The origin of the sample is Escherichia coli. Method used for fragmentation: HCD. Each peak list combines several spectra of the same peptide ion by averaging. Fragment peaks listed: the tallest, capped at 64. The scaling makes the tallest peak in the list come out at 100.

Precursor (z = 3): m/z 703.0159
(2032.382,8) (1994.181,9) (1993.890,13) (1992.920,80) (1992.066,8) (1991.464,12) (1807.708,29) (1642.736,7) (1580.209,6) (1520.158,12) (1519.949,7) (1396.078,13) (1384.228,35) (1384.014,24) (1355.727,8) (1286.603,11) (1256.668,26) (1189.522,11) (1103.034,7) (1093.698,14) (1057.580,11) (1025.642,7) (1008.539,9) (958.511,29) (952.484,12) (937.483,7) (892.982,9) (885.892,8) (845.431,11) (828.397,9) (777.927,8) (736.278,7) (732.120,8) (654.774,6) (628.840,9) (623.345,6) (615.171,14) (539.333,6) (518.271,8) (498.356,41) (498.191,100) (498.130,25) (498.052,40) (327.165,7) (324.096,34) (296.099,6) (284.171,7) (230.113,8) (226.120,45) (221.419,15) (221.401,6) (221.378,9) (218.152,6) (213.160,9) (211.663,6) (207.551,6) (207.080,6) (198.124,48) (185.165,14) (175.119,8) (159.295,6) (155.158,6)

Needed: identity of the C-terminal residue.
K, lysine.

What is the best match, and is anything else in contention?
S[Phospho]GVTQAQVAQVLQQAYAHK (confidence 98%)

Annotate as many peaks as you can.
284.17 → y2 +HK
518.27 → y4 +YA
845.43 → y7 +QQA
958.51 → y8 +L
1057.58 → y9 +V
1256.67 → y11 +AQ
628.84 → y11++
1355.73 → y12 +V
777.93 → y14++ +AQ
324.10 → b3 +S[Phospho]GV
828.40 → y7-NH3
226.12 → b3-H3PO4
327.17 → b4-H3PO4
952.48 → b10-H3PO4
296.10 → a3

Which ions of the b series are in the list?
b3.

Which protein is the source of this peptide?
N-acetyl-gamma-glutamyl-phosphate reductase (argC, P11446), residues 249 to 267.

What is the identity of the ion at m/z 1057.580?
At m/z 1057.580 the ion is y9, which denotes the last 9 residues (VLQQAYAHK), charge 1+.

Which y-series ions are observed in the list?
y2, y4, y7, y8, y9, y11, y12 and y14.